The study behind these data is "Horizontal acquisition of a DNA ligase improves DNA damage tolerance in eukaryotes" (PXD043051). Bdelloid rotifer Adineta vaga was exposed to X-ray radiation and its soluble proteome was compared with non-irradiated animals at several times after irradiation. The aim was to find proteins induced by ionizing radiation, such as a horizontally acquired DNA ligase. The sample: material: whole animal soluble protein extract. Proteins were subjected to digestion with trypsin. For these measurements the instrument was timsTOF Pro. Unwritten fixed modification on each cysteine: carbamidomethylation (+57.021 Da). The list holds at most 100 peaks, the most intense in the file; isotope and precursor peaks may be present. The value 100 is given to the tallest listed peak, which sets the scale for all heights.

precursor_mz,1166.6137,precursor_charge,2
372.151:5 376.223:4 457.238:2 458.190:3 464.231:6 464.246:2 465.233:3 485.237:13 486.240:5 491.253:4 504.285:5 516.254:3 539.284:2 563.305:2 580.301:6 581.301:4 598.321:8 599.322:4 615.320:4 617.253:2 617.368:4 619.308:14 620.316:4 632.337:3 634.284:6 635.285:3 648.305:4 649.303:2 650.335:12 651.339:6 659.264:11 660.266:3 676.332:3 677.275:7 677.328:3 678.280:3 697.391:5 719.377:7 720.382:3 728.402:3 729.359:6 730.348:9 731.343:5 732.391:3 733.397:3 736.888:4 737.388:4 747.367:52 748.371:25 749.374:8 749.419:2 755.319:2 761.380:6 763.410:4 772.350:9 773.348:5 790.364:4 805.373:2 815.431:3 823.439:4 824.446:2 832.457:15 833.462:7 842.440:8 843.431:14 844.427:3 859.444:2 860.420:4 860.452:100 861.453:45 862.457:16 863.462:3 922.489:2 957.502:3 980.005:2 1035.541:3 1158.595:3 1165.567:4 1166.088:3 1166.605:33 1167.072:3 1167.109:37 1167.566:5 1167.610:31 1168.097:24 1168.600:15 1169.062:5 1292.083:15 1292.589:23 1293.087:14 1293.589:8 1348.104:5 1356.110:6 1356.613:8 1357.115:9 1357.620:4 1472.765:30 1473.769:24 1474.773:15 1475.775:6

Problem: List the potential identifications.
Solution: YVIDQGAIPPLCELLSVTDTK
Match probability: 0.99
Other contenders: none in contention

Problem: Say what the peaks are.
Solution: 372.151 is internal DQGA, 376.223 is b3, 464.231 is y4, 465.233 is y4 M+1, 491.253 is b4, 563.305 is y5, 619.308 is b5, 620.316 is b5 M+1, 650.335 is y6, 651.339 is y6 M+1, 676.332 is b6, 719.377 is a7, 720.382 is a7 M+1, 729.359 is b7-H2O, 730.348 is b7-NH3, 736.888 is y13(2+), 737.388 is y13(2+) M+1, 747.367 is b7, 748.371 is b7 M+1, 749.374 is b7 M+2, 763.410 is y7, 832.457 is a8, 833.462 is a8 M+1, 842.440 is b8-H2O, 843.431 is b8-NH3, 844.427 is b8-NH3 M+1, 860.452 is b8, 861.453 is b8 M+1, 862.457 is b8 M+2, 863.462 is b8 M+3, 957.502 is b9, 1035.541 is y19(2+), 1166.605 is prec(2+), 1167.109 is prec(2+) M+1, 1167.610 is prec(2+) M+2, 1472.765 is y13, 1473.769 is y13 M+1, 1474.773 is y13 M+2, 1475.775 is y13 M+3

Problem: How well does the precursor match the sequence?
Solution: m/z (calc) = 1166.6089; error = +4.1 ppm.